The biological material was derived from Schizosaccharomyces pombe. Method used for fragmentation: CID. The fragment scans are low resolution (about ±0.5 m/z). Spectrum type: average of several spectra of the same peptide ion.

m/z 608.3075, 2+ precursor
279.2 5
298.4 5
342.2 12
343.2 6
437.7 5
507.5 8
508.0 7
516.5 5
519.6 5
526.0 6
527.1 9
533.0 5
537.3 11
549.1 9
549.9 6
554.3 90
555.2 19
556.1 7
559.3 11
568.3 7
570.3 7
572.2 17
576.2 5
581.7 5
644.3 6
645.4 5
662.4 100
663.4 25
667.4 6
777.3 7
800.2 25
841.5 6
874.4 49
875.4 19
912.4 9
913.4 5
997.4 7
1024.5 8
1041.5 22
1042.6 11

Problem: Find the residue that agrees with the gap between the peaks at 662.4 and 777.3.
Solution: The gap comes to 114.9. The residue that fits is aspartate (D), residue mass 115.0.

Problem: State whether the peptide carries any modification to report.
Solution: No reportable modification.

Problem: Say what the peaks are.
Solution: 549.1 -> y(5) | 662.4 -> y(6) +L | 777.3 -> y(7) +D | 874.4 -> y(8) +P | 437.7 -> y(8)(2+) | 342.2 -> b(3) +NAR | 554.3 -> b(5) +PD | 667.4 -> b(6) +L | 841.5 -> b(8) +SS | 912.4 -> b(9) +A | 1041.5 -> b(10) +E | 644.3 -> y(6)-H2O | 537.3 -> b(5)-NH3 | 1024.5 -> b(10)-NH3 | 555.2 -> b(5) 13C | 663.4 -> y(6) 13C | 875.4 -> y(8) 13C | 913.4 -> b(9) 13C | 1042.6 -> b(10) 13C

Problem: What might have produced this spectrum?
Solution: NARPDLSSAER
Estimated probability: 99%

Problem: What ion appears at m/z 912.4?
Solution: The identity of the m/z 912.4 peak is b(9): the first 9 residues (NARPDLSSA), charge 1+.

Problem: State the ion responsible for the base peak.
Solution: It is y(6) at m/z 662.4: the last 6 residues (LSSAER), charge 1+.

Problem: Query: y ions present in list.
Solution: y5, y6, y7 and y8.